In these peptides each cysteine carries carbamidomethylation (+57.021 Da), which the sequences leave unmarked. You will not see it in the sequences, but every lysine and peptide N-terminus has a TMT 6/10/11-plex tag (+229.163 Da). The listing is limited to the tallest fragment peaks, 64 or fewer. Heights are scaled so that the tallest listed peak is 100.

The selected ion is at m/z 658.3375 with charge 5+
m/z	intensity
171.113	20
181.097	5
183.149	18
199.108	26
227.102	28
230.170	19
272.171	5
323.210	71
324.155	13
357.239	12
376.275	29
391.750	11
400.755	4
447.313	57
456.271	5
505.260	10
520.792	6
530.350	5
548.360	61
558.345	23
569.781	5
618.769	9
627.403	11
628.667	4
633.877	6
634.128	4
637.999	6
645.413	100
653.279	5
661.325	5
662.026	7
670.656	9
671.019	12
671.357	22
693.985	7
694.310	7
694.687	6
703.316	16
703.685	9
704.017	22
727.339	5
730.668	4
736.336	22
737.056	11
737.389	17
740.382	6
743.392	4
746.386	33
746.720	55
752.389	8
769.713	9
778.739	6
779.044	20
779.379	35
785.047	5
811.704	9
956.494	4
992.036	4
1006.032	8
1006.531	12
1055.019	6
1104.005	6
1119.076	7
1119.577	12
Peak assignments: {"y1 +K": 376.275, "y2 +A": 447.313, "y3 +T": 548.360, "y4 +P": 645.413, "y4(2+)": 323.210, "b6(2+)": 618.769, "b14(3+)": 703.316, "b15(2+) +V": 1104.005, "b15(3+)": 736.336, "b17(3+) +PE": 811.704, "y3-H2O": 530.350, "y4-H2O": 627.403, "b3-H3PO4(2+)": 357.239, "b5-H3PO4(2+)": 505.260, "b6-H3PO4(2+)": 569.781, "b7-H2O(2+)": 653.279, "b15-H3PO4(2+)": 1055.019, "GL internal": 171.113, "PT-H2O internal": 181.097, "PT internal": 199.108, "PE internal": 227.102, "PEP internal": 324.155, "intact tag": 230.170}
Proposed peptide: KGS(+79.97)S(+79.97)EESVDEDRGLVPEPLPTAK (prob. 0.90)
Elemental formula: C127[13C]12H232N31[15N]3O52P2
Intensity explained: 54%
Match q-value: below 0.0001
From protein: Ankyrin-2 (Ank2, Q8C8R3)
Species: Mus musculus
Stretches of unproven order: K1-E6, S7-L14, P16-E17, P18-L19

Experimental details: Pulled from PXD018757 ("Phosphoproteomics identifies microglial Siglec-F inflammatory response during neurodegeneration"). Sampled organism(s): Mus musculus. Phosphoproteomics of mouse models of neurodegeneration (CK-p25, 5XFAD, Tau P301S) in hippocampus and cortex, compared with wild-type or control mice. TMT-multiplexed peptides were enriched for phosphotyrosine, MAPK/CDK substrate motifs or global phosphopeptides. Conditions of this sample: method: TMT labelled, phosphopeptide enrichment, LC-MS/MS. Proteins were subjected to digestion with trypsin. MS/MS fragmentation: HCD.